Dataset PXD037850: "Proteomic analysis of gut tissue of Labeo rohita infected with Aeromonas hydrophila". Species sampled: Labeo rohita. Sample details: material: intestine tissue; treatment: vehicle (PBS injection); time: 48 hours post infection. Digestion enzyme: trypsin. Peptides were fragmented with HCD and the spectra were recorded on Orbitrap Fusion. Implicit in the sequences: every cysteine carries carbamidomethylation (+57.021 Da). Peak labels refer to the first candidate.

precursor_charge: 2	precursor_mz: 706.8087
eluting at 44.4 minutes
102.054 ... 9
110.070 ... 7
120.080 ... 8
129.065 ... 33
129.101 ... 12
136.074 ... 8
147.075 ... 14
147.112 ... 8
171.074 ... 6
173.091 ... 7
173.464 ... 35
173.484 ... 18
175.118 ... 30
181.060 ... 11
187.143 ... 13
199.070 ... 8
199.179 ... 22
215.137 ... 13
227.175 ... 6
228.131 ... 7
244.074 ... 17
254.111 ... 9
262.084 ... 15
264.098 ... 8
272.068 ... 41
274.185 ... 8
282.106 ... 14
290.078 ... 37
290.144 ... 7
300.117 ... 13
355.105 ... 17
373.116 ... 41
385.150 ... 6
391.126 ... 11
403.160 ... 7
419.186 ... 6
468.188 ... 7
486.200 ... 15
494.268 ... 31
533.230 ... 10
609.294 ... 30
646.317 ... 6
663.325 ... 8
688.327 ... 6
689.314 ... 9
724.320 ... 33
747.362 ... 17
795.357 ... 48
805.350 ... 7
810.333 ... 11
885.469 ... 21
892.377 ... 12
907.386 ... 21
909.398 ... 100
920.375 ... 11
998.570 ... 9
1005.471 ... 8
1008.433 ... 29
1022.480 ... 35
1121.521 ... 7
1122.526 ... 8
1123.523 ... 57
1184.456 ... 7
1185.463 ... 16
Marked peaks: [(175.118, "y1 +R"), (274.185, "y2 +V"), (494.268, "y4 +GY"), (609.294, "y5 +D"), (724.320, "y6 +D"), (795.357, "y7 +A"), (909.398, "y8 +N"), (1022.480, "y9 +L"), (1123.523, "y10 +T"), (290.078, "b2 +EC"), (391.126, "b3 +T"), (892.377, "y8-NH3"), (272.068, "b2-H2O"), (373.116, "b3-H2O"), (486.200, "b4-H2O"), (102.054, "a1"), (262.084, "a2"), (187.143, "int(TL-CO)"), (215.137, "int(TL)"), (228.131, "int(LN)"), (136.074, "Imm-Y")]
Best match: ECTLNADDGYVR (99%)
Mods: only the fixed ones
Monoisotopic mass: 1411.6038 Da
Matched intensity: 54%
Backbone bonds with an ion: 9 of 11
Observed mass: 1411.603 Da